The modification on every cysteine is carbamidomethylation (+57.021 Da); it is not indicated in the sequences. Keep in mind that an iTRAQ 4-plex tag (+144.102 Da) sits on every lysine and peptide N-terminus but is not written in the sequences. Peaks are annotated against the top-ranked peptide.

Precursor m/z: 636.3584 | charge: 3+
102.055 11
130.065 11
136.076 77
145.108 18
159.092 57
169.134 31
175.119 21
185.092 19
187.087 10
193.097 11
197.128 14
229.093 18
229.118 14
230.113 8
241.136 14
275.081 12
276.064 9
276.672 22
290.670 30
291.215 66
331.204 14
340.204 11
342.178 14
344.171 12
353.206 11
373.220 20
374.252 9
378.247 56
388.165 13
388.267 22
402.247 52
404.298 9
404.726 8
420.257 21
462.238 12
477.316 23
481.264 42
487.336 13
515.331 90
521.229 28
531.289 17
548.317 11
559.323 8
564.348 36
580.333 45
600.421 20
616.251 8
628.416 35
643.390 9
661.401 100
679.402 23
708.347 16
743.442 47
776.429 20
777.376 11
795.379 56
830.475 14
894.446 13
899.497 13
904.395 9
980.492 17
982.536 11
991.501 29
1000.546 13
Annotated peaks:
ion	m/z
y5	661.401
b4	515.331
y1	291.215
y2	378.247
b3	402.247
b6	743.442
y4	564.348
b5	628.416
y3	477.316
a5	600.421
y6	776.429
cleaved tag	145.108
b7	830.475
y5 2+	331.204
b8-H2O	899.497
b9-H2O	1000.546
a4	487.336
a3	374.252
y5-H2O	643.390
Likeliest peptide: GSLLIDSSTIDPSVSK [high]
Modified residues: only the fixed ones | Elemental formula: C77[13C]6H143N19[15N]2O29 | Calculated mass: 1906.0503 Da | Error: +1.6 ppm | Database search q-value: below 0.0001 | Protein's organism: Mus musculus

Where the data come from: The biological source of the sample is Mus musculus. Conditions of this sample: material: sperm; itraq mix: Cmtm4 knockout and wild type. The peptides result from digestion with trypsin. Spectra were acquired on Q Exactive.